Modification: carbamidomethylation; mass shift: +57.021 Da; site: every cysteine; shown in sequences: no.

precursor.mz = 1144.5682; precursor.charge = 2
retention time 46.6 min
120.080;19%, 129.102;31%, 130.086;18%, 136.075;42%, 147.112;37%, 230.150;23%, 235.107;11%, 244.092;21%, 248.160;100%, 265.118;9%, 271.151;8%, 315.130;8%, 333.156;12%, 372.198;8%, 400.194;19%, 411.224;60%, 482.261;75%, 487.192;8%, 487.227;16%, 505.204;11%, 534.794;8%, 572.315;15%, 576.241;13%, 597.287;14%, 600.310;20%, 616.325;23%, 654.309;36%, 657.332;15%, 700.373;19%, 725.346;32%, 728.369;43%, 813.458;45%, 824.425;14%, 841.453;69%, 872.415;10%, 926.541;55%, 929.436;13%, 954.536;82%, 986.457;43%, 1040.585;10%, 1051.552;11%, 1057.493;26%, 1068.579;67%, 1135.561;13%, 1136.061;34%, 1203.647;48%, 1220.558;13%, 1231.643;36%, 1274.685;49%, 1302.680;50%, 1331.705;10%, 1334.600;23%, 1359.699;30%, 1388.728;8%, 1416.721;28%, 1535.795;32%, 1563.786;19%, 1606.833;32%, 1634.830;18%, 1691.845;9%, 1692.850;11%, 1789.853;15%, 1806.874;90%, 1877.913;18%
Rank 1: RNESLGALINYAGGFAGDAYTK
Certainty: near certain
Modified residues: none | Share of listed intensity explained: 98% | Bonds covered: 20 of 21 | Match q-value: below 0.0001
Peak labels:
120.080,immonium F
129.102,y1-H2O
130.086,y1-NH3
136.075,immonium Y
147.112,y1
230.150,y2-H2O
235.107,internal-YA
244.092,internal-NE
248.160,y2
265.118,internal-YT
271.151,b2
315.130,internal-AGDA
333.156,internal-AGGF
372.198,a3
400.194,b3
411.224,y3
482.261,y4
487.227,b4
572.315,a5
597.287,y5
600.310,b5
616.325,b11++
654.309,y6
657.332,b6
700.373,a7
725.346,y7
728.369,b7
813.458,a8
824.425,b8-NH3
841.453,b8
872.415,y8
926.541,a9
929.436,y9
954.536,b9
986.457,y10
1040.585,a10
1051.552,b10-NH3
1057.493,y11
1068.579,b10
1135.561,prec-H2O++
1136.061,prec-NH3++
1203.647,a11
1220.558,y12
1231.643,b11
1274.685,a12
1302.680,b12
1331.705,a13
1334.600,y13
1359.699,b13
1388.728,a14
1416.721,b14
1535.795,a15
1563.786,b15
1606.833,a16
1634.830,b16
1691.845,b17
1692.850,b17 isotope
1789.853,b18-NH3
1806.874,b18
1877.913,b19

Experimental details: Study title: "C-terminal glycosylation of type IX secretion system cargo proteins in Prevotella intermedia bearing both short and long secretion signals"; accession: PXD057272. Sample origin: Prevotella intermedia ATCC 25611 = DSM 20706. Protein cleavage by trypsin. For these measurements the instrument was Orbitrap Fusion Lumos.